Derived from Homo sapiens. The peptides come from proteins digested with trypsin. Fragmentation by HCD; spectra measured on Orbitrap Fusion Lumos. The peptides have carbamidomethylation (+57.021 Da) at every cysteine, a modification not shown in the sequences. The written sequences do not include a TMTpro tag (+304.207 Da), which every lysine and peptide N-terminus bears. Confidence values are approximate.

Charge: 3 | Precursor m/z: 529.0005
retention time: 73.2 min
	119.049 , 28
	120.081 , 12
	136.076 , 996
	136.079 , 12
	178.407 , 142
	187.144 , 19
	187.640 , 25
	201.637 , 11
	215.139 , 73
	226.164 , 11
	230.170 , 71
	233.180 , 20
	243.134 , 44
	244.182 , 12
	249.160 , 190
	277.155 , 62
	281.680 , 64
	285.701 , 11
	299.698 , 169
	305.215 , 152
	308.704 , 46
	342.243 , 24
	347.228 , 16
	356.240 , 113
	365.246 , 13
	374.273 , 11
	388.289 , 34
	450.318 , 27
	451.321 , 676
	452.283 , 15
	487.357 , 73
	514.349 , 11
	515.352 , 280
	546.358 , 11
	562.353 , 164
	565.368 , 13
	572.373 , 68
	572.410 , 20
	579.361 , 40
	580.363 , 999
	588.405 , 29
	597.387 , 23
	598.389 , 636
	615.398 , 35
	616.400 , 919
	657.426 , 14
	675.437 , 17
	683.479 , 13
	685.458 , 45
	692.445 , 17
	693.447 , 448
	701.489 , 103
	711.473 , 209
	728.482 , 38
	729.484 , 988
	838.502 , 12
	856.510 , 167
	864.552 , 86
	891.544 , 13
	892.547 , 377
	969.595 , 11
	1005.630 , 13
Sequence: PITLYLEK (high)
Modified residues: only the fixed ones | Chemical formula: C63[13C]14H127N11[15N]4O19 | Mass error: +0.8 ppm | Explained intensity: 87% | Backbone bonds with an ion: 6 of 7 | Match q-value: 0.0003 | Measured neutral mass: 1583.980 Da | Specificity: one end was not made by the enzyme
Identified fragments: y2 580.36 | immonium Y 136.08 | b4 729.48 | b3 616.40 | y1 451.32 | b3-H2O 598.39 | y3 693.45 | b5 892.55 | b2 515.35 | b4-H2O 711.47 | LY-CO internal 249.16 | y4 856.51 | y2-H2O 562.35 | cleaved tag 305.22 | a4 701.49 | a5 864.55 | IT internal 215.14 | a2 487.36 | y2-H2O++ 281.68 | LY internal 277.16 | LE internal 243.13 | a3 588.41 | IT-CO internal 187.14 | y3-H2O 675.44 | y3++ 347.23 | b6 1005.63 | y4-H2O 838.50 | y5 969.60 | y1++ 226.16 | a1 374.27